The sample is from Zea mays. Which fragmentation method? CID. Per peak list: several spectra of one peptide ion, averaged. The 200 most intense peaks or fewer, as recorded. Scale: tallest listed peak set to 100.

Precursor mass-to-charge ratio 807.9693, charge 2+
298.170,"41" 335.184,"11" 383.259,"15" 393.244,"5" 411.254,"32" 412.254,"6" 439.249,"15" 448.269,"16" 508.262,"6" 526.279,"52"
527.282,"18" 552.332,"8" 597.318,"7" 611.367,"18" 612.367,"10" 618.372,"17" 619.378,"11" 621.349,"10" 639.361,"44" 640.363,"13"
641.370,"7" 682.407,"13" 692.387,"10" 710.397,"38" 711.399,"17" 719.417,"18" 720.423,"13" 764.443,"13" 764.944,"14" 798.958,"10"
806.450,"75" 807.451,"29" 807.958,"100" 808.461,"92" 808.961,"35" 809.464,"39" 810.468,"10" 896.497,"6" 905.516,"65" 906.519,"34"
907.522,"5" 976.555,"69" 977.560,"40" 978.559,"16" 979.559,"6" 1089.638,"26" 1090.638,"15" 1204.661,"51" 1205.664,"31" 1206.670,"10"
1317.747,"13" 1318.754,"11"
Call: SPLIDLAVSTGLLTSK - almost certain, 99%
Modifications: none | Molecular formula: C72H127N17O24 | Calculated monoisotopic mass: 1613.9240 Da | Share of listed intensity explained: 90% | Backbone bonds with an ion: 10 of 15
Annotated peaks: [(298.170, "b3"), (335.184, "y3"), (383.259, "a4"), (393.244, "b4-H2O"), (411.254, "b4"), (412.254, "b4 iso1"), (439.249, "int(PLID)"), (448.269, "y4"), (526.279, "b5"), (527.282, "b5 iso1"), (552.332, "int(PLIDL)"), (611.367, "a6"), (612.367, "a6 iso1"), (618.372, "y6"), (619.378, "y6 iso1"), (621.349, "b6-H2O"), (639.361, "b6"), (640.363, "b6 iso1"), (641.370, "b6 iso2"), (682.407, "a7"), (692.387, "b7-H2O"), (710.397, "b7"), (711.399, "b7 iso1"), (719.417, "y7"), (720.423, "y7 iso1"), (764.443, "y15++"), (764.944, "y15++ iso1"), (798.958, "precursor-H2O++"), (807.958, "precursor++"), (808.461, "precursor++ iso1"), (808.961, "precursor++ iso2"), (809.464, "precursor++ iso3"), (896.497, "b9"), (905.516, "y9"), (906.519, "y9 iso1"), (907.522, "y9 iso2"), (976.555, "y10"), (977.560, "y10 iso1"), (978.559, "y10 iso2"), (979.559, "y10 iso3"), (1089.638, "y11"), (1090.638, "y11 iso1"), (1204.661, "y12"), (1205.664, "y12 iso1"), (1206.670, "y12 iso2"), (1317.747, "y13"), (1318.754, "y13 iso1")]